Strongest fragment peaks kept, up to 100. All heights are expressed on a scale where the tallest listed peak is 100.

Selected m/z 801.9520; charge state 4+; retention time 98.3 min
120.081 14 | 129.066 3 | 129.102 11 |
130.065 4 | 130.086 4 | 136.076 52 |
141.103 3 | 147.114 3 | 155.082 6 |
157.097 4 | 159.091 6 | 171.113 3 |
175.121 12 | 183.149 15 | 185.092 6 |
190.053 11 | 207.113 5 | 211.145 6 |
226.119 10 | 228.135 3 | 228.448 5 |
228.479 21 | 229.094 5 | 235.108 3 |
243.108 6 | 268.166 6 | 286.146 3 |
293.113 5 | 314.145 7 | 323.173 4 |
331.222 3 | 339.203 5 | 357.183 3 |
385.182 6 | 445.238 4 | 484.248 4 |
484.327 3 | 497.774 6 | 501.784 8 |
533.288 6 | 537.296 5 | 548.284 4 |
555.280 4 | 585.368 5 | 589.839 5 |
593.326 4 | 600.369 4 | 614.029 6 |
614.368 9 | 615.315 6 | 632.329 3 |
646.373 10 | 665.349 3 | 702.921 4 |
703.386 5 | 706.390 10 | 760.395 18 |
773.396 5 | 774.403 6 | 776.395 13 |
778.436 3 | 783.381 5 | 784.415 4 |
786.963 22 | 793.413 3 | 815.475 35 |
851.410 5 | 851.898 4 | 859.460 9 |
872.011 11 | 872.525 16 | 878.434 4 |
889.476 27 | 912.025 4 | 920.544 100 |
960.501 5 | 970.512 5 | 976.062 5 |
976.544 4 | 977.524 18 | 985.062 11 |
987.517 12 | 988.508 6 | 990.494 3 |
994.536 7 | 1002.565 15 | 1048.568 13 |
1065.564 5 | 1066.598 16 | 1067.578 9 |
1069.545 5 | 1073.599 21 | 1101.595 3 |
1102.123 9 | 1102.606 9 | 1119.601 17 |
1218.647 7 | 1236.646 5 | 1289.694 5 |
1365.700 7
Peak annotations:
y1	175.12
y2	331.22
y9	994.54
y9++	497.77
y10	1065.56
y10++	533.29
y11++	589.84
y12++	646.37
y13++	702.92
y15++	786.96
y16++	815.48
y17++	872.01
y18++	920.54
y18+++	614.03
y19++	985.06
y20++	1066.60
y21++	1102.12
b8	776.40
b9	889.48
b10	1002.57
b11	1073.60
b12	1236.65
b13	1365.70
y9-H2O	976.54
y9-NH3	977.52
y10-NH3	1048.57
y18-NH3++	912.03
y19-H2O++	976.06
b12-H2O	1218.65
a2	141.10
internal GP	155.08
internal LG	171.11
internal PL-CO	183.15
internal AY-CO	207.11
internal PL	211.15
internal PQ	226.12
internal AY	235.11
internal PLG	268.17
internal YE	293.11
internal PQP	323.17
internal LGPA	339.20
internal PPDLGL	593.33
Y immonium	136.08
y18+++ isotope	614.37
Candidate sequences:
1. APQPPDLGLLAYEPLGPALLLAPAPTPAERR - 98%
Mods: none
Monoisotopic mass: 3203.7707 Da
Matched intensity: 60%
From protein: Zinc finger protein 219 (ZNF219, Q9P2Y4)
Location: 343-373
Protein's organism: Homo sapiens
Neutral mass: 3203.779 Da
Order taken from the database: A1-G8, P17-A18, P23-E29

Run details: The sample under study is from Homo sapiens. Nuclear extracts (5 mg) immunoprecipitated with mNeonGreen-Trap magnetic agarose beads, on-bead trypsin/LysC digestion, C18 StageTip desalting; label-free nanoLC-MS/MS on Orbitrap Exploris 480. The sample: strain: HEK-293T; material: nuclear extract; extract: mNeonGreen-Trap immunoprecipitation. The protein sample was treated with trypsin for digestion. Which instrument and fragmentation? Orbitrap Exploris 480 and HCD.